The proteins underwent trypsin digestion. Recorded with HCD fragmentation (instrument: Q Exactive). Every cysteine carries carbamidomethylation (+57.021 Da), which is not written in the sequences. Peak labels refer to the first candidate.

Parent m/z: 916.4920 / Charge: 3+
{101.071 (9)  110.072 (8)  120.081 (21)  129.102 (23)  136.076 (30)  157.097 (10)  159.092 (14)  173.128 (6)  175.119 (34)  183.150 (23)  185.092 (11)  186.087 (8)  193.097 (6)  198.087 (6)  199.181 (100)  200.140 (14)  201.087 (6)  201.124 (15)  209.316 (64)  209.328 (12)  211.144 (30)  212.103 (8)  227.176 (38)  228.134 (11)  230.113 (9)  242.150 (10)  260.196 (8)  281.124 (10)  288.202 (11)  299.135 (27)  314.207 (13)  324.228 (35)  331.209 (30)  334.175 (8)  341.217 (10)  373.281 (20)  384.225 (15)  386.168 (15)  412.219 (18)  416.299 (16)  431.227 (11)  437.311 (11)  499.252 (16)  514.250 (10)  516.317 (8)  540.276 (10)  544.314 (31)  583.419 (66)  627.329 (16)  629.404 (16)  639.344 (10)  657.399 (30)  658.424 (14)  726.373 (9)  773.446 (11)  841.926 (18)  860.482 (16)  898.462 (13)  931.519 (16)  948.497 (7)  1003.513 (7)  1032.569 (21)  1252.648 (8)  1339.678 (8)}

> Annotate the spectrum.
{"y1+": 175.12, "y2+": 288.20, "y3+": 416.30, "y5+": 658.42, "y6+": 773.45, "y7+": 860.48, "y8+": 931.52, "y9+": 1032.57, "y11+": 1252.65, "y12+": 1339.68, "y16++": 841.93, "y17++": 898.46, "b2+": 227.18, "b3+": 314.21, "y3-NH3++": 200.14, "y19-NH3++": 1003.51, "a2+": 199.18, "int. IGG": 228.13, "int. PSN-H2O": 281.12, "int. PSN": 299.14, "int. IQV": 341.22, "int. SPSN": 386.17, "int. PSNI": 412.22, "int. PSNIQ": 540.28, "int. PSNIQV": 639.34, "Imm-Q": 101.07, "Imm-Y": 136.08}

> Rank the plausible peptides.
IISPSNIQVIGGTQSGYTASDLEKLR (confidence 0.99)